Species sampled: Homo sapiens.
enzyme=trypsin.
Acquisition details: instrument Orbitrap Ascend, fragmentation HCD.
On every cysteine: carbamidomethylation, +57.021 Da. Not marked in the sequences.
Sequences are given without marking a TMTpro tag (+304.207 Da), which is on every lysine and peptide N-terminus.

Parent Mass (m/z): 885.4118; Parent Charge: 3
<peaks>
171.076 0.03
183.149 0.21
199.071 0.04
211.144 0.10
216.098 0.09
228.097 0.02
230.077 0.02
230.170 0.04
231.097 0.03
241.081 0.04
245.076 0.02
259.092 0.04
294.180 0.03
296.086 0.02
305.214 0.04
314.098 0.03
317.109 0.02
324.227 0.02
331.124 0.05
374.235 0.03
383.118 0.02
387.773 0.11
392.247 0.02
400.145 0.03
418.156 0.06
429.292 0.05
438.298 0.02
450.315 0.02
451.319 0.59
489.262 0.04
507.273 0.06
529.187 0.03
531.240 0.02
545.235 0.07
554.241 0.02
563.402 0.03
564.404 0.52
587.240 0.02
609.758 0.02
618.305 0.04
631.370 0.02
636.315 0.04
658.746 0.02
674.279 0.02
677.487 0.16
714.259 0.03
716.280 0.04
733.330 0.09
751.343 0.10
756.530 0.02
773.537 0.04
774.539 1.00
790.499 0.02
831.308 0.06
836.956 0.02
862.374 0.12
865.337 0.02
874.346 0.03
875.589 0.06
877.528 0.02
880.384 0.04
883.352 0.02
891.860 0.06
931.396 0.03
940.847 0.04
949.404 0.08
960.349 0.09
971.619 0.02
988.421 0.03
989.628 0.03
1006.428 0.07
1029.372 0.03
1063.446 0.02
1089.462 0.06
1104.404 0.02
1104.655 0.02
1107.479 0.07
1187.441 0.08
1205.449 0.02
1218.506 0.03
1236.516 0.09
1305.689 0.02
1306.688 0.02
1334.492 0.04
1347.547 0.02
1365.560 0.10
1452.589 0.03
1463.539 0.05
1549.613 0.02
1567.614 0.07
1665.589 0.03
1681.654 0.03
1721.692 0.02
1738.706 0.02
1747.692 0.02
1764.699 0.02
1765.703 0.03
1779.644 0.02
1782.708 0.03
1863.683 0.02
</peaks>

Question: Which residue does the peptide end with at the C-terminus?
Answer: It is lysine (K).

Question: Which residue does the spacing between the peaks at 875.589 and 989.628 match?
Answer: A difference of 114.039 is observed; it matches asparagine (N), residue mass 114.043.

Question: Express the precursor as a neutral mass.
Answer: Result 2653.214 Da; calc: (m/z − 1.00728) × 3.

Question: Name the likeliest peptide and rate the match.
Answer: S[Phospho]DEDESGTEESDNTPLLK
Confidence: 0.95
Other possibilities: SDEDES[Phospho]GTEESDNTPLLK 0.05
These differ only in where the modification sits.

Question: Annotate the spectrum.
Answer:
mz,ion
183.15,internal PL-CO
211.14,internal PL
216.10,internal NT
230.08,internal DN
231.10,internal TE
241.08,internal EE-H2O
245.08,internal DE
259.09,internal EE
305.21,tag ion
317.11,internal SDN
324.23,internal PLL
331.12,internal DNT
387.77,y4++
418.16,internal SDNT
429.29,y5-H2O++
438.30,y5++
451.32,y1
489.26,b2-H3PO4
564.40,y2
587.24,b2
618.31,b3-H3PO4
677.49,y3
716.28,b3
733.33,b4-H3PO4
756.53,y4-H2O
774.54,y4
831.31,b4
862.37,b5-H3PO4
875.59,y5
949.40,b6-H3PO4
960.35,b5
971.62,y6-H2O
989.63,y6
1006.43,b7-H3PO4
1029.37,b6-H2O
1104.40,b7
1104.66,y7
1107.48,b8-H3PO4
1187.44,b8-H2O
1205.45,b8
1236.52,b9-H3PO4
1334.49,b9
1365.56,b10-H3PO4
1452.59,b11-H3PO4
1463.54,b10
1567.61,b12-H3PO4
1665.59,b12
1681.65,b13-H3PO4
1779.64,b13
1782.71,b14-H3PO4

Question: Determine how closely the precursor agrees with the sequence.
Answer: From the calculated m/z, 885.4120, an error of -0.2 ppm follows.

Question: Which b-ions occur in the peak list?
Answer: b2, b3, b4, b5, b7, b8, b9, b10, b12 and b13.

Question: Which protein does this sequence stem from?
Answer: Kinase D-interacting substrate of 220 kDa (KIDINS220, Q9ULH0), residues 1521 to 1538.